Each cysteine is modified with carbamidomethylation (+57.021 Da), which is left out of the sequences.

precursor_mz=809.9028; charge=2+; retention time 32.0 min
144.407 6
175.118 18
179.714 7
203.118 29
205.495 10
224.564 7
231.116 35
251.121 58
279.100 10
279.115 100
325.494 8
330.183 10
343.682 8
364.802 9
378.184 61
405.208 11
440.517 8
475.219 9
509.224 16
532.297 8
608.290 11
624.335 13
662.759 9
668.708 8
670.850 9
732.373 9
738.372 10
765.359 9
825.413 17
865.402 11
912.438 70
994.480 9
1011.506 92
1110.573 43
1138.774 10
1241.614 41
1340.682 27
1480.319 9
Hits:
- FMVMVVSSNSKFDK	0.99
Molecular formula: C72H115N17O21S2 | Calculated monoisotopic mass: 1617.7895 Da | Intensity explained: 74% | Backbone bonds with an ion: 8 of 13 | Measured neutral mass: 1617.791 Da | Termini: one end was not made by the enzyme
Ions assigned: {"624.34": "y5", "738.37": "y6 +N", "825.41": "y7 +S", "912.44": "y8 +S", "1011.51": "y9 +V", "1110.57": "y10 +V", "1241.61": "y11 +M", "1340.68": "y12 +V", "670.85": "y12^2", "279.12": "b2 +FM", "378.18": "b3 +V", "509.22": "b4 +M", "608.29": "b5 +V", "994.48": "y9-17", "251.12": "a2", "231.12": "int. MV", "330.18": "int. VMV"}

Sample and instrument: organism=Flavobacterium johnsoniae UW101. The sample: strain: UW101; extract: SDS-PAGE gel bands, trypsin digest. enzyme=trypsin. Instrument of acquisition: Orbitrap Fusion Lumos.